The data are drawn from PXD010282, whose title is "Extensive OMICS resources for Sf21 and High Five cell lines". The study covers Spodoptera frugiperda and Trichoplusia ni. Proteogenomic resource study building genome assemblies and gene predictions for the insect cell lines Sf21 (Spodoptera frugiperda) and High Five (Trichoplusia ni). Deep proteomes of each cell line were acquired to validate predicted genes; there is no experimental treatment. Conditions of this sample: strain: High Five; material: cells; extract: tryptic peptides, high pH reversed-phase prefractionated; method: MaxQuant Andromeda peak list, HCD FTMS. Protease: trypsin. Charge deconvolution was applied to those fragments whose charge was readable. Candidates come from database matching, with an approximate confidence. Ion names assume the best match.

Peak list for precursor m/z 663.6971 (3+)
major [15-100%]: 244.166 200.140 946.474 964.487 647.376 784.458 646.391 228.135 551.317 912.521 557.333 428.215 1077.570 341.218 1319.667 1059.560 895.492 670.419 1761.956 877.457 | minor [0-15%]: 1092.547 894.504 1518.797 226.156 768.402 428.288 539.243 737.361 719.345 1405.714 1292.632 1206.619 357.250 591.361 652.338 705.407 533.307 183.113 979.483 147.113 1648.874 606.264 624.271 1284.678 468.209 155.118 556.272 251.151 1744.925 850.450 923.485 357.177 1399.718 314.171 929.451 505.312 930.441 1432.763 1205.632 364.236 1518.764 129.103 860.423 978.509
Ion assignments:
| m/z | ion |
|---|---|
| 147.113 | y1+ +K |
| 244.166 | y2+ +P |
| 357.250 | y3+ +I |
| 428.288 | y4+ +A |
| 557.333 | y5+ +E |
| 670.419 | y6+ +I |
| 784.458 | y7+ +N |
| 912.521 | y8+ +Q |
| 1284.678 | y12+ |
| 768.402 | y14++ +HN |
| 1648.874 | y15+ +I |
| 1761.956 | y16+ +I |
| 228.135 | b2+ +NL |
| 341.218 | b3+ +I |
| 591.361 | b5+ +IH |
| 705.407 | b6+ +N |
| 877.457 | b8+ +N[Deamidated]G |
| 964.487 | b9+ +S |
| 1077.570 | b10+ +I |
| 1205.632 | b11+ +Q |
| 1319.667 | b12+ +N |
| 1432.763 | b13+ +I |
| 129.103 | y1-H2O+ |
| 226.156 | y2-H2O+ |
| 894.504 | y8-H2O+ |
| 895.492 | y8-NH3+ |
| 1518.764 | y14-NH3+ |
| 1744.925 | y16-NH3+ |
| 860.423 | b8-NH3+ |
| 946.474 | b9-H2O+ |
| 1059.560 | b10-H2O+ |
| 200.140 | a2+ |
| 251.151 | internal IH |
| 314.171 | internal IEA |
| 357.177 | internal NIE |
| 364.236 | internal IIH |
| 428.215 | internal NIEA |
Proposed peptide: NLIIHNN[Deamidated]GSIQNIEAIPK
Chance of being right: 95%
Molecular formula: C87H145N25O28
Calculated monoisotopic mass: 1988.0691 Da
Intensity explained: 69%
Bond coverage: 15 of 17
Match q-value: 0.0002
From protein: Ribonucleoside-diphosphate reductase (LOC113497121, A0A7E5VVK6)
Residues: 664-681
Species: Trichoplusia ni
Neutral mass: 1988.069 Da